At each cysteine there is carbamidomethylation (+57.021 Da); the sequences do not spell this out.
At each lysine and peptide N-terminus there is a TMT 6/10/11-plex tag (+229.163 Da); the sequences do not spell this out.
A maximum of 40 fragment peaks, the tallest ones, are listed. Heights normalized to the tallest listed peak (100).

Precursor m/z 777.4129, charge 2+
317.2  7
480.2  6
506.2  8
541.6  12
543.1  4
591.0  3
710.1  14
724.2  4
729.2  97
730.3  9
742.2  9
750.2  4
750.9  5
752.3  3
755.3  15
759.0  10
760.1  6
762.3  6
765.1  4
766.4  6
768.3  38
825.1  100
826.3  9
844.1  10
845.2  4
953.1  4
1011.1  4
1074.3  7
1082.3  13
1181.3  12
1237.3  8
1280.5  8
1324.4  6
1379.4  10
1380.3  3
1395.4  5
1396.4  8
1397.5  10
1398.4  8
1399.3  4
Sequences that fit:
1. SYTEDWAVVVR (confidence 99%)
Formula: C68[13C]4H109N16[15N]O21; Bonds covered: 9 of 10; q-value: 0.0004; Stretches of unproven order: T3-E4
Fragment annotation:
317.2: b1
480.2: b2
543.1: y5
710.1: b4
729.2: y6
730.3: y6 M+1
768.3: parent-H2O^2
825.1: b5
826.3: b5 M+1
844.1: y7
845.2: y7 M+1
1011.1: b6
1074.3: y9
1082.3: b7
1181.3: b8
1237.3: y10
1280.5: b9
1379.4: b10
1380.3: b10 M+1

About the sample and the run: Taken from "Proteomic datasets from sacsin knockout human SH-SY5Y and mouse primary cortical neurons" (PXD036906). Material from Mus musculus was analysed. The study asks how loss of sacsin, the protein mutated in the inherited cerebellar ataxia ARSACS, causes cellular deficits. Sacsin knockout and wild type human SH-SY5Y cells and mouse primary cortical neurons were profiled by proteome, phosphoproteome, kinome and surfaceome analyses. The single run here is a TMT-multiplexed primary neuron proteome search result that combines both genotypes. Protein digestion was performed with trypsin. Ion dissociation was performed by CID. Expect fragment mass errors of up to 0.5 m/z.